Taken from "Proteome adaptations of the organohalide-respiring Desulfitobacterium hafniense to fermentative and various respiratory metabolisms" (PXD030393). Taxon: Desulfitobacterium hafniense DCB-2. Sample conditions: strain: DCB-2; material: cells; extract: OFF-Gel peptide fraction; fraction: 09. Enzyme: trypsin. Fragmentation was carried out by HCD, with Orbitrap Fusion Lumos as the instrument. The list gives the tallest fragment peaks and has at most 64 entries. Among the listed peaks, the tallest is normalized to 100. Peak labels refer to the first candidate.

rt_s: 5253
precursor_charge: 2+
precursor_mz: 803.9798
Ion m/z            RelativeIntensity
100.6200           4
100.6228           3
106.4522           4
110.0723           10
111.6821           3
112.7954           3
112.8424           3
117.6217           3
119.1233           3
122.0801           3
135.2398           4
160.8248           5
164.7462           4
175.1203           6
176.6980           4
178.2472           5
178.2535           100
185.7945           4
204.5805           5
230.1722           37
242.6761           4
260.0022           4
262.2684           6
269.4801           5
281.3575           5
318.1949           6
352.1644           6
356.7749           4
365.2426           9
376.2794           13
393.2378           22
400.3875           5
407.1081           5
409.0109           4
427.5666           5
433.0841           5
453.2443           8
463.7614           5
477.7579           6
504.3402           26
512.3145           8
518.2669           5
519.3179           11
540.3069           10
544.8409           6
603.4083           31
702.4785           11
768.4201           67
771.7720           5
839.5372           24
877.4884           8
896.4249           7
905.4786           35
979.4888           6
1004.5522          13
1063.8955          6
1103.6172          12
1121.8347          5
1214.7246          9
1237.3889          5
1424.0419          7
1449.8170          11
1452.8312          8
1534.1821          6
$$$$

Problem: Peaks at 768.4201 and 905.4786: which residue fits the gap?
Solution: A difference of 137.0585 is observed; it matches histidine (H), residue mass 137.0589.

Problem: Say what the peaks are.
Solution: 376.2794 -> y1+; 504.3402 -> y2+; 603.4083 -> y3+; 702.4785 -> y4+; 839.5372 -> y5+; 1214.7246 -> y8+; 393.2378 -> b1+; 540.3069 -> b2+; 768.4201 -> b4+; 905.4786 -> b5+; 453.2443 -> b5++; 1004.5522 -> b6+; 1103.6172 -> b7+; 365.2426 -> a1+; 512.3145 -> a2+; 877.4884 -> a5+; 352.1644 -> int(DHV); 110.0723 -> imm(H); 230.1722 -> tag ion

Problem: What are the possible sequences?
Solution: {"(tmt)-YFLDHVVQK(tmt)": "very strong, 99%"}

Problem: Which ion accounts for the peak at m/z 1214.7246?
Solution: Peak at m/z 1214.7246, assigned y8+: the last 8 residues (FLDHVVQK), charge 1+.

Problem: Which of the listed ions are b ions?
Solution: b1, b2, b4, b5, b6 and b7.

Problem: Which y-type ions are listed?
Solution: y1, y2, y3, y4, y5 and y8.